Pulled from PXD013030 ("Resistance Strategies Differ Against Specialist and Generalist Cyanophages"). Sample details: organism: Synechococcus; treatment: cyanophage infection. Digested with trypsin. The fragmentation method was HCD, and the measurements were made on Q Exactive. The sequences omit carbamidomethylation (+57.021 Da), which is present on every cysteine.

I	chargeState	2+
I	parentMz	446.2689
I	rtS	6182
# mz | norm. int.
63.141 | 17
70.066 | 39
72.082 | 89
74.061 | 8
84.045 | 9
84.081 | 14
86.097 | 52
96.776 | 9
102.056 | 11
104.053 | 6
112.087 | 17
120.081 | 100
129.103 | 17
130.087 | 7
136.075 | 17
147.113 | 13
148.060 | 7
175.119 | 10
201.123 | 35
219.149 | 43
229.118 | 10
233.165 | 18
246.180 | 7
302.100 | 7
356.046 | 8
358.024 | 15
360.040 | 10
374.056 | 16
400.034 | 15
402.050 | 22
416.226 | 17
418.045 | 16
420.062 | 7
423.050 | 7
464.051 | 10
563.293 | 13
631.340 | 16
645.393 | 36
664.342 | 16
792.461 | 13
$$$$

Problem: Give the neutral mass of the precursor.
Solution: M = (m/z − 1.00728) × 2 = 890.523 Da.

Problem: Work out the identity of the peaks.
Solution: 147.113 (y1 +K); 246.180 (y2 +V); 645.393 (y6); 792.461 (y7 +F); 129.103 (y1-H2O); 130.087 (y1-NH3); 219.149 (a2); 72.082 (immonium V); 74.061 (immonium T); 84.045 (immonium Q-NH3); 84.081 (immonium K-NH3); 86.097 (immonium L/I); 120.081 (immonium F)

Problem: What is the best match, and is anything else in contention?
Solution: VFGQTLVK
ID confidence: strong

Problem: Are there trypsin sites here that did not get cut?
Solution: No missed cleavages.

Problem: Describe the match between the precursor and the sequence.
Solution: The theoretical m/z is 446.2686, which gives an error of +0.8 ppm.

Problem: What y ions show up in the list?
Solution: y1, y2, y6 and y7.